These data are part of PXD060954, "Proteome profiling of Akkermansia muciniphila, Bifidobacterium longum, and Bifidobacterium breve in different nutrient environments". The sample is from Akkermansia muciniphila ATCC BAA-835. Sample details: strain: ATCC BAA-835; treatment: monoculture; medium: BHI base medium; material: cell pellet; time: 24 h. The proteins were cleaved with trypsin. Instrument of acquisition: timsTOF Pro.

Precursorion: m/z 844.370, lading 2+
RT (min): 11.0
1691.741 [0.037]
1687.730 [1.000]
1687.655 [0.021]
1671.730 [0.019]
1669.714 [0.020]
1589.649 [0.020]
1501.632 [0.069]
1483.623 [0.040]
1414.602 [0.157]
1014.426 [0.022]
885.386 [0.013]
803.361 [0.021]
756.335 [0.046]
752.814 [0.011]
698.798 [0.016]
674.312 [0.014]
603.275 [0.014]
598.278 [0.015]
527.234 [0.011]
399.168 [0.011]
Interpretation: VSSPMTAEEGTAFHHS, probability 0.99
Matched intensity: 91%
Backbone bonds with an ion: 8 of 15
Protein: Glutamate decarboxylase (Amuc_0372, B2UN99)
Residues: 451-466
Organism: Akkermansia muciniphila
Observed mass: 1686.725 Da
Order taken from the database: V1-S2, P4-T6, G10-T11, F13-S16
Labelled peaks: 527.23 -> y4; 598.28 -> y5; 603.28 -> b6; 674.31 -> b7; 698.80 -> y13-H2O 2+; 756.34 -> y7; 803.36 -> b8; 885.39 -> y8; 1014.43 -> y9; 1414.60 -> y13; 1483.62 -> y14-H2O; 1501.63 -> y14; 1687.73 -> p